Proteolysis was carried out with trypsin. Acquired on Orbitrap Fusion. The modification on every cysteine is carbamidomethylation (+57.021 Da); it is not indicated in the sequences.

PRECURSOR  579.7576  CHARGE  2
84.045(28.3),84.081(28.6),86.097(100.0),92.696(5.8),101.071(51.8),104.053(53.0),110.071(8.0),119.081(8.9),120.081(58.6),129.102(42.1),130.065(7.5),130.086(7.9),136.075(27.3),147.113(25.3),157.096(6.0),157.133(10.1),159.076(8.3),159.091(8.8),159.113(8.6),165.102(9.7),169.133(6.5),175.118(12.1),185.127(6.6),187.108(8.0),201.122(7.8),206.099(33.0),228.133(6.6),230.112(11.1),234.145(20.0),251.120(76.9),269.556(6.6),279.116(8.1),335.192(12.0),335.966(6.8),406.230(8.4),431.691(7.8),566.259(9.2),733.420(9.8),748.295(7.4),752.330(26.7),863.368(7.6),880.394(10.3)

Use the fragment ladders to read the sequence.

The precursor is at m/z 579.7576, its charge is 2+, and its neutral mass is 1157.501 Da.

Start at 19.018 (water plus a proton) and follow the y series from the C-terminus:
y1 147.113: +128.095 = K
y2 234.145: +87.032 = S
y3 335.192: +101.047 = T
y4 406.230: +71.038 = A
y5 566.259: +160.029 = C(+57.02)
y6 752.330: +186.071 = W
y7 880.394: +128.064 = Q
Between the last y ion and the whole peptide (MH+): 278.11 = maybe F + M; order not shown

Reading, N- to C-terminus: (278.11 Da)QWCATSK (unresolved stretches are given as masses).

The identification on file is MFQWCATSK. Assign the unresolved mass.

278.11 Da is MF, whose residues add up to 278.109.
Its calculated mass is 1157.500 Da, and the precursor gives 1157.501.

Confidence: confident, 99%
Ions assigned: 84.045 [immonium Q-NH3], 84.081 [immonium K-NH3], 101.071 [immonium Q], 104.053 [immonium M], 120.081 [immonium F], 129.102 [y1-H2O+], 130.086 [y1-NH3+], 147.113 [y1+], 159.091 [immonium W], 234.145 [y2+], 251.120 [a2+], 279.116 [b2+], 335.192 [y3+], 406.230 [y4+], 431.691 [y7-H2O++], 566.259 [y5+], 752.330 [y6+], 863.368 [y7-NH3+], 880.394 [y7+]